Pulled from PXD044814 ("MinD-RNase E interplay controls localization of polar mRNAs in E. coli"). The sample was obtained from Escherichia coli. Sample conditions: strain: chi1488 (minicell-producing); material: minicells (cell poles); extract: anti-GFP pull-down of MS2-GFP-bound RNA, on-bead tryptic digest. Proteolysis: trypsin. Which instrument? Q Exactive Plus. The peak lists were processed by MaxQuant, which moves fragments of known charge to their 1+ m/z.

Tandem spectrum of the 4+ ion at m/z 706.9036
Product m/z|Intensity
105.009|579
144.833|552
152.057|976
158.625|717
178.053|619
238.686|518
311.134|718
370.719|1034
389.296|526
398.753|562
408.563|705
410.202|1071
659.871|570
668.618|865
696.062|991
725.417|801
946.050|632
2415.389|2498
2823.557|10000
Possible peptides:
- [Gln->pyro-Glu]-QQAVIEPKKPQATVKTEPKPVAQTPK (60%)
Annotated peaks:
| m/z | ion |
|---|---|
| 370.719 | y7(2+) |
| 2415.389 | y22 |
| 311.134 | b3 |
| 410.202 | b4 |